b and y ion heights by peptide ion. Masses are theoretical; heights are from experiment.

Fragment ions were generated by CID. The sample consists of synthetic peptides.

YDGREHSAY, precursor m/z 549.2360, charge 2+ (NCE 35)
934.401, 3 (y8)
916.391, 5 (b8)
845.354, 5 (b7)
819.374, 6 (y7)
758.322, 23 (b6)
621.263, 5 (b5)
492.220, 18 (b4)
477.209, 4 (y4)
467.704, 15 (y8^2+)
458.699, 100 (b8^2+)
423.180, 37 (b7^2+)
410.191, 61 (y7^2+)
381.680, 13 (y6^2+)
379.664, 10 (b6^2+)
340.150, 4 (y3)
311.135, 2 (b5^2+)
279.098, 2 (b2)
253.118, 6 (y2)
182.081, 8 (y1)

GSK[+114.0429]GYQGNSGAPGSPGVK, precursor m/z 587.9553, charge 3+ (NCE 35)
1121.497, 13 (b11)
1050.460, 1 (b10)
993.438, 1 (b9)
906.406, 3 (b8)
856.452, 4 (y10)
809.403, 4 (y16^2+)
808.377, 6 (b17^2+)
792.363, 2 (b7)
769.420, 14 (y9)
758.842, 3 (b16^2+)
735.342, 8 (b6)
730.332, 2 (b15^2+)
712.399, 6 (y8)
688.334, 6 (y15^2+)
681.805, 7 (b14^2+)
659.823, 4 (y14^2+)
641.362, 100 (y7)
638.289, 2 (b13^2+)
609.779, 3 (b12^2+)
607.283, 6 (b5)
578.291, 5 (y13^2+)
561.252, 51 (b11^2+)
544.309, 30 (y6)
525.734, 7 (b10^2+)
514.262, 8 (y12^2+)
497.223, 10 (b9^2+)
487.287, 42 (y5)
485.751, 2 (y11^2+)
453.707, 2 (b8^2+)
444.220, 4 (b4)
428.730, 2 (y10^2+)
400.255, 10 (y4)
396.685, 1 (b7^2+)
387.199, 6 (b3)
385.214, 2 (y9^2+)
356.703, 4 (y8^2+)
321.184, 66 (y7^2+)
244.147, 2 (y5^2+)
200.631, 1 (y4^2+)

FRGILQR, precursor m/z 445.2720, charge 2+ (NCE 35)
715.425, 54 (b6)
587.366, 77 (b5)
586.367, 100 (y5)
529.346, 9 (y4)
474.282, 27 (b4)
416.262, 85 (y3)
371.738, 14 (y6^2+)
361.198, 7 (b3)
358.216, 3 (b6^2+)
304.177, 27 (b2)
303.178, 17 (y2)
294.187, 2 (b5^2+)
175.119, 45 (y1)

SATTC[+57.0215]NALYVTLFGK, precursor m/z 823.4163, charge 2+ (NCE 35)
1499.720, 2 (b14)
1487.756, 3 (y13)
1442.698, 14 (b13)
1386.709, 19 (y12)
1295.630, 10 (b12)
1285.661, 39 (y11)
1182.546, 9 (b11)
1125.630, 48 (y10)
1081.498, 30 (b10)
1011.587, 32 (y9)
982.430, 13 (b9)
940.550, 67 (y8)
827.466, 12 (y7)
779.900, 7 (y14^2+)
744.382, 97 (y13^2+)
706.282, 13 (b7)
693.858, 32 (y12^2+)
664.403, 53 (y6)
643.334, 17 (y11^2+)
635.245, 6 (b6)
565.334, 100 (y5)
521.202, 5 (b5)
470.779, 1 (y8^2+)
464.287, 25 (y4)
361.172, 3 (b4)
351.203, 39 (y3)
260.124, 2 (b3)

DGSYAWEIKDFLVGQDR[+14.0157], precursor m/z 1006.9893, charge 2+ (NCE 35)
1824.844, 8 (b16)
1709.817, 2 (b15)
1590.828, 3 (y13)
1524.737, 5 (b13)
1519.790, 16 (y12)
1425.668, 4 (b12)
1333.711, 38 (y11)
1312.584, 5 (b11)
1204.668, 46 (y10)
1165.516, 23 (b10)
1091.584, 63 (y9)
1050.489, 3 (b9)
963.489, 69 (y8)
949.476, 100 (y16^2+)
922.394, 12 (b8)
920.965, 9 (y15^2+)
912.926, 1 (b16^2+)
877.449, 11 (y14^2+)
848.462, 46 (y7)
809.310, 12 (b7)
795.917, 15 (y13^2+)
791.383, 10 (b14^2+)
762.872, 2 (b13^2+)
760.399, 21 (y12^2+)
701.394, 15 (y6)
680.267, 4 (b6)
667.359, 1 (y11^2+)
602.838, 3 (y10^2+)
588.310, 14 (y5)
546.296, 3 (y9^2+)
494.188, 5 (b5)
489.242, 25 (y4)
432.220, 1 (y3)
304.162, 2 (y2)

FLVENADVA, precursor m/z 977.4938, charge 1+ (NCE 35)
888.446, 100 (b8)
830.425, 12 (y8)
789.378, 23 (b7)
717.341, 5 (y7)
674.351, 9 (b6)
618.273, 4 (y6)
603.314, 2 (b5)
489.230, 2 (y5)

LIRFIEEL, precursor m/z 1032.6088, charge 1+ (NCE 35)
919.525, 100 (y7)
901.514, 49 (b7)
806.441, 6 (y6)
772.472, 55 (b6)
643.429, 6 (b5)
530.345, 5 (b4)
390.187, 1 (y3)
383.277, 10 (b3)

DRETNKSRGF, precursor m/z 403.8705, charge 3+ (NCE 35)
616.269, 20 (b5)
594.336, 11 (y5)
522.763, 3 (b9^2+)
502.226, 15 (b4)
494.252, 3 (b8^2+)
469.738, 5 (y8^2+)
466.241, 77 (y4)
379.209, 9 (y3)
372.685, 5 (b6^2+)
354.693, 100 (y6^2+)
297.672, 11 (y5^2+)
272.135, 9 (b2)
166.086, 2 (y1)

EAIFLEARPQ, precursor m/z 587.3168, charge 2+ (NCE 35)
973.547, 6 (y8)
860.462, 60 (y7)
774.403, 29 (b7)
713.394, 54 (y6)
703.366, 26 (b6)
600.310, 100 (y5)
574.324, 29 (b5)
522.795, 3 (y9^2+)
514.282, 2 (b9^2+)
487.277, 14 (y8^2+)
471.267, 90 (y4)
461.239, 17 (b4)
430.735, 12 (y7^2+)
400.230, 78 (y3)
357.201, 1 (y6^2+)
314.171, 19 (b3)
201.087, 10 (b2)

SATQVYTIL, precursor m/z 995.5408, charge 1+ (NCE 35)
864.446, 100 (b8)
751.362, 15 (b7)
650.314, 13 (b6)
487.251, 6 (b5)

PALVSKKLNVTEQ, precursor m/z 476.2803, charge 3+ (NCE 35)
665.390, 18 (y12^2+)
640.882, 100 (b12^2+)
629.872, 22 (y11^2+)
596.377, 3 (b6)
590.278, 5 (y5)
576.361, 33 (b11^2+)
573.330, 6 (y10^2+)
525.837, 15 (b10^2+)
523.796, 2 (y9^2+)
468.282, 9 (b5)
419.281, 7 (b8^2+)
381.250, 11 (b4)
377.167, 6 (y3)
362.739, 3 (b7^2+)
282.181, 12 (b3)
276.119, 2 (y2)
169.097, 8 (b2)
147.076, 12 (y1)